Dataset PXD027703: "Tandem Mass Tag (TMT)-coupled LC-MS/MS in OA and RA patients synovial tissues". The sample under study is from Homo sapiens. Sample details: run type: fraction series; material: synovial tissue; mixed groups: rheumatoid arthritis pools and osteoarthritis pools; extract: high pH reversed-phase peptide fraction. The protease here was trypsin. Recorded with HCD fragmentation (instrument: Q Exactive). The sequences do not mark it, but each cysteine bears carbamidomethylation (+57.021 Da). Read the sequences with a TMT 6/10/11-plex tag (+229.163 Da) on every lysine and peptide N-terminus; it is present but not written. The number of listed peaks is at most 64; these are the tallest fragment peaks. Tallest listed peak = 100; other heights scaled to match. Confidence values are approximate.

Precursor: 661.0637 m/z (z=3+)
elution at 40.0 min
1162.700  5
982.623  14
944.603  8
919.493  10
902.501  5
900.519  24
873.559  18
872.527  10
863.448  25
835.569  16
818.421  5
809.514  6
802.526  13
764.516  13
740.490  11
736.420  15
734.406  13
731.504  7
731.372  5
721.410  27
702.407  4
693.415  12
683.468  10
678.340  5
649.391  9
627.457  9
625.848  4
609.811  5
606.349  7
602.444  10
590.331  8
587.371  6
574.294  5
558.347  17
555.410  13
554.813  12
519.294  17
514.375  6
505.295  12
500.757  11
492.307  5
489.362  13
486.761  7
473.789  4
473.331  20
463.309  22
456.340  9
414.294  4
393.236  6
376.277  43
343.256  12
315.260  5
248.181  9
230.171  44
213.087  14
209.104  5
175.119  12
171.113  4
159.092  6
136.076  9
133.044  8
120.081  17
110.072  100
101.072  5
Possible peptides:
* ILVQGCHAAAELIK [0.99]
Mods: only the fixed ones | Chemical formula: C83[13C]8H155N21[15N]2O23S | Theoretical neutral mass: 1980.1596 Da | Precursor mass error: +4.9 ppm | Bonds covered: 13 of 13 | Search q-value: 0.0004 | Order not fixed by the main ion series: none
Annotation:
* 376.277 = y1
* 489.362 = y2
* 602.444 = y3
* 802.526 = y5
* 873.559 = y6
* 944.603 = y7
* 343.256 = b1
* 456.340 = b2
* 555.410 = b3
* 683.468 = b4
* 740.490 = b5
* 900.519 = b6
* 519.294 = b7++
* 554.813 = b8++
* 590.331 = b9++
* 625.848 = b10++
* 315.260 = a1
* 872.527 = a6
* 209.104 = internal HA
* 101.072 = imm Q
* 110.072 = imm H
* 133.044 = imm C(cam)
* 230.171 = cleaved tag